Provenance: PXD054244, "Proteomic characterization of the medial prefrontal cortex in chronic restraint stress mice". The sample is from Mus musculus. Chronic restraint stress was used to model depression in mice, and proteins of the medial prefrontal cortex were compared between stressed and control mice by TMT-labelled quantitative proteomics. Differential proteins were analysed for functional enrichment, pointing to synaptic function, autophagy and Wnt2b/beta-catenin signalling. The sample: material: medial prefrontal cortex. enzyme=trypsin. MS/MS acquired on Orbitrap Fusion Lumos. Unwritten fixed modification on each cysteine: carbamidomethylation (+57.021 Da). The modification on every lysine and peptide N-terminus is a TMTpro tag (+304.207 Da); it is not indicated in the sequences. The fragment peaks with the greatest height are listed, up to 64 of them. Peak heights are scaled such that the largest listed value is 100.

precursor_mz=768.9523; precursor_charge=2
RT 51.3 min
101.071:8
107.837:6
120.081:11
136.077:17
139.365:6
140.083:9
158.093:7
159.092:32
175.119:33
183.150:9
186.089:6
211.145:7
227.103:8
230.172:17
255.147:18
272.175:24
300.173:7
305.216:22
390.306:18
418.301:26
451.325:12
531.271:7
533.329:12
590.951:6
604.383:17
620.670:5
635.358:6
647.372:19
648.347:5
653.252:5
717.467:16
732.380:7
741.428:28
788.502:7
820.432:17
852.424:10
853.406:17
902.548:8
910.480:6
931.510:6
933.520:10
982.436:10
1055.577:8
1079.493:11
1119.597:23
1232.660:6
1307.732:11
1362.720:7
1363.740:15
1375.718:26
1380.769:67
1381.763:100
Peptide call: LWIANYSLPR
Conf.: high, 99%
Chemical formula: C67[13C]7H114N16[15N]2O17
Explained intensity: 39%
Backbone bonds with an ion: 7 of 9
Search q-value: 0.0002
Species: Mus musculus
Interpreted peaks:
175.119 y1
272.175 y2
635.358 y5
820.432 y7
933.520 y8
1119.597 y9
418.301 b1
604.383 b2
717.467 b3
788.502 b4
902.548 b5
158.093 y1-NH3
255.147 y2-NH3
732.380 y6-NH3
390.306 a1
136.077 Imm-Y
159.092 Imm-W
305.216 intact tag